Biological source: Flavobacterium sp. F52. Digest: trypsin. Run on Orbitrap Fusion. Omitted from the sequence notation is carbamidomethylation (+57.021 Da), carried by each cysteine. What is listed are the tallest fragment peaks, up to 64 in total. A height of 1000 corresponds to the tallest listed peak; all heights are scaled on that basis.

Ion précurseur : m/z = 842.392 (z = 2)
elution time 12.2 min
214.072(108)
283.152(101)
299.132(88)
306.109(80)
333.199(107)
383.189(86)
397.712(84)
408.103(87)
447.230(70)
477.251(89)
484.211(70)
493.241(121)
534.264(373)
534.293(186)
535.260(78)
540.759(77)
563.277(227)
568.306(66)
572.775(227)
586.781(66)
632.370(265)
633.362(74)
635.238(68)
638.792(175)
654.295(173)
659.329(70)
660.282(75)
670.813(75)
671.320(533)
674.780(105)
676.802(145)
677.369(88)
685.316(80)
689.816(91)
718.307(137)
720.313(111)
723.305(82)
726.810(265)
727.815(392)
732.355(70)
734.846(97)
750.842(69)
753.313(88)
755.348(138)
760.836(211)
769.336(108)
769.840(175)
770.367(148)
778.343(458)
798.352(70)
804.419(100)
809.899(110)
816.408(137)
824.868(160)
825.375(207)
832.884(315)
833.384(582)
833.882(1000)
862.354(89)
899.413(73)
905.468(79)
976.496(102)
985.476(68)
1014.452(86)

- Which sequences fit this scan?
  #1 KGFNSHPMNHGGSWK [98%]

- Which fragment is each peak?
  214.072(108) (unassigned)
283.152(101) (unassigned)
299.132(88) (unassigned)
306.109(80) (unassigned)
333.199(107) (unassigned)
383.189(86) (unassigned)
397.712(84) (unassigned)
408.103(87) (unassigned)
447.230(70) (b4)
477.251(89) (unassigned)
484.211(70) (unassigned)
493.241(121) (unassigned)
534.264(373) (b5)
534.293(186) (unassigned)
535.260(78) (unassigned)
540.759(77) (unassigned)
563.277(227) (unassigned)
568.306(66) (unassigned)
572.775(227) (unassigned)
586.781(66) (unassigned)
632.370(265) (unassigned)
633.362(74) (unassigned)
635.238(68) (unassigned)
638.792(175) (unassigned)
654.295(173) (b6-NH3)
659.329(70) (unassigned)
660.282(75) (unassigned)
670.813(75) (unassigned)
671.320(533) (b6)
674.780(105) (unassigned)
676.802(145) (unassigned)
677.369(88) (unassigned)
685.316(80) (unassigned)
689.816(91) (unassigned)
718.307(137) (unassigned)
720.313(111) (unassigned)
723.305(82) (unassigned)
726.810(265) (unassigned)
727.815(392) (unassigned)
732.355(70) (unassigned)
734.846(97) (unassigned)
750.842(69) (unassigned)
753.313(88) (unassigned)
755.348(138) (unassigned)
760.836(211) (unassigned)
769.336(108) (b14²⁺)
769.840(175) (b14²⁺ M+1)
770.367(148) (unassigned)
778.343(458) (y14²⁺)
798.352(70) (unassigned)
804.419(100) (unassigned)
809.899(110) (unassigned)
816.408(137) (unassigned)
824.868(160) (unassigned)
825.375(207) (unassigned)
832.884(315) (unassigned)
833.384(582) (precursor-H2O²⁺)
833.882(1000) (precursor-NH3²⁺)
862.354(89) (unassigned)
899.413(73) (b8)
905.468(79) (unassigned)
976.496(102) (unassigned)
985.476(68) (unassigned)
1014.452(86) (unassigned)

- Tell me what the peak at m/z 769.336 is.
  What appears at m/z 769.336 is b14²⁺, namely the first 14 residues (KGFNSHPMNHGGSW), charge 2+.

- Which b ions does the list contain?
  b4, b5, b6, b8 and b14.